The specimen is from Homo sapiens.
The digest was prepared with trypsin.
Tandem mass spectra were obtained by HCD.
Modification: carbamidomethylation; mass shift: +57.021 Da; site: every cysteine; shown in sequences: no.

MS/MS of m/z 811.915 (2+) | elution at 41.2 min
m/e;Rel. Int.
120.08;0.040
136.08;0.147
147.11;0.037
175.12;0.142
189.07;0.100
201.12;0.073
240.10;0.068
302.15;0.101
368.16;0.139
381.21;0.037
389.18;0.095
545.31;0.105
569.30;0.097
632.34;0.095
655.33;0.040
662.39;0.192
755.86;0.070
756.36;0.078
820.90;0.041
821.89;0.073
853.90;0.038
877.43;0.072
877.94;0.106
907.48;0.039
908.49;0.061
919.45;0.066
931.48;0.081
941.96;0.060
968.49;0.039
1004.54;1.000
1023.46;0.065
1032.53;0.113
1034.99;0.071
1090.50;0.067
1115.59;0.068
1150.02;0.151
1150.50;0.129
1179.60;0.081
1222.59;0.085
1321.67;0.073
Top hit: GMISTQPGSTPLASFK selected as M+1
P(correct): 90%
Formula: C71H116N18O23S
Bonds covered: 8 of 15
Observed mass: 1621.815 Da (M+1 peak)
Stretches of unproven order: G1-M2, T5-Q6, G8-T10, P11-A13, S14-F15
Matched peaks: 1004.54 [y10]; 662.39 [y6]; 302.15 [b3]; 189.07 [b2]; 389.18 [b4]; 201.12 [internal IS]; 1115.59 [y11-NH3]; 908.49 [y9 iso1]; 120.08 [immonium F]; 907.48 [y9]; 147.11 [y1]; 381.21 [y3]